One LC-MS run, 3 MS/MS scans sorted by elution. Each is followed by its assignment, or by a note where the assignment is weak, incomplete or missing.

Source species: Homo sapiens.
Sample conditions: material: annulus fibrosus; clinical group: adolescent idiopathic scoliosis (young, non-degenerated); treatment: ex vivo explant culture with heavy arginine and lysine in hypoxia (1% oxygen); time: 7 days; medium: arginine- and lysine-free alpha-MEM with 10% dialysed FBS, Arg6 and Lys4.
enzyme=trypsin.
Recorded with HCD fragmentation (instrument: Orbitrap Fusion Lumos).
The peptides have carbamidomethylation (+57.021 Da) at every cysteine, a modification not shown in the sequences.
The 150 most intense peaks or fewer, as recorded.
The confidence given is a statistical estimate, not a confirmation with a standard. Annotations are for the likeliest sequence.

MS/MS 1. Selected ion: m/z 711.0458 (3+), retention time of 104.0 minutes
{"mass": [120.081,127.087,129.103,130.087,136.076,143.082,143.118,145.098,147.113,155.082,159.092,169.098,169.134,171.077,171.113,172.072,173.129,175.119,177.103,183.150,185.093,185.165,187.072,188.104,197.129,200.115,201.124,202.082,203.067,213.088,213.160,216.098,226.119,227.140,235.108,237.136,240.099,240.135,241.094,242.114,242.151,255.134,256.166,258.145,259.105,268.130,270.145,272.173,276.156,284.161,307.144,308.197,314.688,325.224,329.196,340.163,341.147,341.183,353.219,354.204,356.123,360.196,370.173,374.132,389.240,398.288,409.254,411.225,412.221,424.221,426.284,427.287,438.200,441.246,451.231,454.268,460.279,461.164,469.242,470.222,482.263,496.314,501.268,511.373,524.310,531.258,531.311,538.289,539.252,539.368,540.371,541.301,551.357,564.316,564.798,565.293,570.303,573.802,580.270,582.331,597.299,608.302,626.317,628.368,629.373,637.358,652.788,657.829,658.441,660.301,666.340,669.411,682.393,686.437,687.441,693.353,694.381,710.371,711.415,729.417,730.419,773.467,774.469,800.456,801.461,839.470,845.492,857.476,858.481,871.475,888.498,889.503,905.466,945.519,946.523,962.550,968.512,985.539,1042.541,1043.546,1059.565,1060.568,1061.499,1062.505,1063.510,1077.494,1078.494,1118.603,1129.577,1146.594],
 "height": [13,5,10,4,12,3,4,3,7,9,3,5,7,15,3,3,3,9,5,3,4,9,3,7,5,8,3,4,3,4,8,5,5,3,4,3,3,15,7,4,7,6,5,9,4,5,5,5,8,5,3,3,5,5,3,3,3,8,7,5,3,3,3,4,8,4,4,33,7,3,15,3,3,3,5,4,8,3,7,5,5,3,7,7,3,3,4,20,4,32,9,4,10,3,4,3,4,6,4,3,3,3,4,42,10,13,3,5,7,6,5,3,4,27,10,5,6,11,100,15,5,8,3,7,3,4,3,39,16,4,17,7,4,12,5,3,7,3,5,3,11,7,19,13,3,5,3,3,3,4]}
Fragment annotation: imm F 120.08; y1-18 129.10; y1-17 130.09; int. AA 143.08; y1 147.11; int. PA 169.10; int. GN 172.07; int. SQ-28 188.10; b1 200.12; int. NS 202.08; int. SD 203.07; int. SQ 216.10; int. FS 235.11; int. PAA 240.14; int. GNS-18 241.09; int. AAI 256.17; y2-18 258.15; int. GNS 259.11; int. ATP 270.15; y2 276.16; y6^2 314.69; int. ATPA 341.18; int. PAAI 353.22; int. SDGN 374.13; y3 389.24; a3 398.29; b3-17 409.25; b3 426.28; b3 13C 427.29; y4 460.28; int. PAAIE 482.26; a4 511.37; y5 531.31; b4 539.37; b4 13C 540.37; b10-18^2 564.80; b10-17^2 565.29; b10^2 573.80; y6 628.37; y6 13C 629.37; b12-17^2 657.83; a5 658.44; b12^2 666.34; b5-17 669.41; b5 686.44; b5 13C 687.44; b13-17^2 693.35; y7 729.42; y7 13C 730.42; b6 773.47; b6 13C 774.47; y8 800.46; y8 13C 801.46; y9-18 839.47; y9 857.48; y9 13C 858.48; b7-17 871.48; b7 888.50; b7 13C 889.50; b8 945.52; b8 13C 946.52; y10-17 968.51; y10 985.54; b9-17 1042.54; b9-17 13C 1043.55; b9 1059.57; b9 13C 1060.57; a10 1118.60; b10-17 1129.58; b10 1146.59
Putative peptide: [Carbamyl]-RLLLFSDGNSQGATPAAIEK
Conf.: 85%
Formula: C92H151N27O31 | Calculated monoisotopic mass: 2130.1069 Da | Share of listed intensity explained: 51% | Bonds covered: 18 of 19 | Source protein: Collagen alpha-1(VI) chain (COL6A1, P12109) | Position in protein: 938-957 | Taxon: Homo sapiens | Measured neutral mass: 2130.116 Da

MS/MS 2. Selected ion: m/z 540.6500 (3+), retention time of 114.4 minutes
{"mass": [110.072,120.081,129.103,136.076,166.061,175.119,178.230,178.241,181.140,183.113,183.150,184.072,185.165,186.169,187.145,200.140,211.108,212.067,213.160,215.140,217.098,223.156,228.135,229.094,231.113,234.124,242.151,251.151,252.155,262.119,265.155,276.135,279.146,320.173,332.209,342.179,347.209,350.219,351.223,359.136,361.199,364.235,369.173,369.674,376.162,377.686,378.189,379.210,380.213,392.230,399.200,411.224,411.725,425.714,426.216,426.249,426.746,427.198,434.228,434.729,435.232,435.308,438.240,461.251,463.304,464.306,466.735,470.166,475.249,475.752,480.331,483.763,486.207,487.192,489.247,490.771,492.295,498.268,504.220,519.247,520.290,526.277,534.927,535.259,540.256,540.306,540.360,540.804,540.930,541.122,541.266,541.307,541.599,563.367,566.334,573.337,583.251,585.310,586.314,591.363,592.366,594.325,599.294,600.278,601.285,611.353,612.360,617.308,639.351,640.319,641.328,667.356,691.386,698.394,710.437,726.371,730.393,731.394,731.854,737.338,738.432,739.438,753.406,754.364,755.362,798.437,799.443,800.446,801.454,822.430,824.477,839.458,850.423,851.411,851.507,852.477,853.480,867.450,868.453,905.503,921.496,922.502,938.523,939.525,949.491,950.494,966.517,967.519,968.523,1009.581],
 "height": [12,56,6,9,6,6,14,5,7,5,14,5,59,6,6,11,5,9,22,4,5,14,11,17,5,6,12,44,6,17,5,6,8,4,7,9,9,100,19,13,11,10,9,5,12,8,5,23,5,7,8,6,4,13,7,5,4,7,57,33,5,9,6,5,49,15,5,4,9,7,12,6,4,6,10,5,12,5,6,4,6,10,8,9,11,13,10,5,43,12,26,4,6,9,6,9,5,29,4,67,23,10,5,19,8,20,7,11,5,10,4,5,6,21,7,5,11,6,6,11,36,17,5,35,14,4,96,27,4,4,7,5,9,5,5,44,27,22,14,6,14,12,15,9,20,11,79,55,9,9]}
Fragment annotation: imm F 120.08; y1 181.14; a2 185.17; a2 13C 186.17; y3-17^2 211.11; b2 213.16; int. INGN 399.20; y3 438.24; y4 585.31; y4 13C 586.31; b6-17 594.33; b6 611.35; b6 13C 612.36; b7-17 691.39; y5 698.39; y6 799.44; y6 13C 800.45; y6 13C2 801.45; y8 1009.58
Putative peptide: LVINGNPITIFQER[Label:13C(6)]
Conf.: 90%
Formula: C67[13C]6H120N20O21 | Calculated monoisotopic mass: 1618.9138 Da | Share of listed intensity explained: 19% | Bonds covered: 7 of 13 | Source protein: Glyceraldehyde-3-phosphate dehydrogenase (GAPDH, P04406) | Position in protein: 67-80 | Taxon: Homo sapiens | Measured neutral mass: 1618.928 Da

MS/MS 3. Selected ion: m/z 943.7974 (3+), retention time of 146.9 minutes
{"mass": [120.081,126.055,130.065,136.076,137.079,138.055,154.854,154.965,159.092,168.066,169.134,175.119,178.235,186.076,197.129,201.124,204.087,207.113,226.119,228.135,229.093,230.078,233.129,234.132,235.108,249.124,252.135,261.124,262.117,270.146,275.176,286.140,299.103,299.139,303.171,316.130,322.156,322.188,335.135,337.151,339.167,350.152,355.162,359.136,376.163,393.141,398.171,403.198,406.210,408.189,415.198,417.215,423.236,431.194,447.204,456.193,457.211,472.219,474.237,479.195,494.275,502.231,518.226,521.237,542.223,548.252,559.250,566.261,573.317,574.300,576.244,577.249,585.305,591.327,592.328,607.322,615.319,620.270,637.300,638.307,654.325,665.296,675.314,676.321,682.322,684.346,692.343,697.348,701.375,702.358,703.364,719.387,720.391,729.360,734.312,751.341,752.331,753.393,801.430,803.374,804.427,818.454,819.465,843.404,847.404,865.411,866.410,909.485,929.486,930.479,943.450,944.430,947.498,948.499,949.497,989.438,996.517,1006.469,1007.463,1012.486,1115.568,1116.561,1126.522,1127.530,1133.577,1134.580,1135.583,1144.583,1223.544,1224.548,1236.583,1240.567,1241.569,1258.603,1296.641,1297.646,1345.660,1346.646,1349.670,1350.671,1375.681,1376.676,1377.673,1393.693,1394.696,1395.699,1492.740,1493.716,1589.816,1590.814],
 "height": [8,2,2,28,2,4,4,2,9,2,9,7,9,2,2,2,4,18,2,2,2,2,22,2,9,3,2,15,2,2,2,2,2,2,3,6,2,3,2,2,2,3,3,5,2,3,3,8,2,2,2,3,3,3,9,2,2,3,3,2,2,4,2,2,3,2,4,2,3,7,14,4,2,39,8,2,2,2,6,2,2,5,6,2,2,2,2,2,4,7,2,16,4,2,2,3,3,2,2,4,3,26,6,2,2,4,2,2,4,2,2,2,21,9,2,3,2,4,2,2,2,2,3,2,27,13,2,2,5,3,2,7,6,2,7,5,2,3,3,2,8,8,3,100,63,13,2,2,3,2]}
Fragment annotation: imm F 120.08; imm Y 136.08; imm Y 13C 137.08; imm W 159.09; int. PV-28 169.13; y1 175.12; int. PV 197.13; int. IS 201.12; a2 207.11; int. QP 226.12; int. VQ 228.14; int. NN 229.09; int. PY-28 233.13; int. PY-28 13C 234.13; b2 235.11; int. TF 249.12; int. PAT-18 252.14; int. PY 261.12; int. FN 262.12; int. PAT 270.15; int. WE 316.13; int. YW-28 322.16; y2 322.19; int. YW 350.15; int. N[Ammonia-loss]GIS 355.16; int. FNN 376.16; b3 398.17; y3-17 406.21; int. WEV 415.20; int. PATF 417.22; y3 423.24; int. YN[Ammonia-loss]GI 431.19; int. PYW 447.20; int. YWE 479.20; y4 494.28; y5-18 573.32; y5-17 574.30; int. PYWE 576.24; int. PYWE 13C 577.25; y5 591.33; y5 13C 592.33; a6 637.30; a6 13C 638.31; b6 665.30; int. PYWEV 675.31; int. PYWEV 13C 676.32; y11^2 697.35; y6-18 701.38; y6-17 702.36; y6-17 13C 703.36; y6 719.39; y6 13C 720.39; b7-18 734.31; b7 752.33; y7-17 801.43; int. PYWEVQ 803.37; y7 818.45; y7 13C 819.47; b8-18 847.40; b8 865.41; b8 13C 866.41; y8-18 929.49; y8 947.50; y8 13C 948.50; y8 13C2 949.50; b9 1012.49; y9-18 1115.57; b10 1126.52; b10 13C 1127.53; y9 1133.58; y9 13C 1134.58; y9 13C2 1135.58; b11-17 1223.54; b11-17 13C 1224.55; b11 1240.57; b11 13C 1241.57; y10 1296.64; y10 13C 1297.65; y11-18 1375.68; y11-18 13C 1376.68; y11-18 13C2 1377.67; y11 1393.69; y11 13C 1394.70; y11 13C2 1395.70; y13 1589.82; y13 13C 1590.81
Putative peptide: AYYN[Ammonia-loss]GISLFNNPVPYWEVQPATFR
Conf.: 65%
Measured neutral mass: 2828.370 Da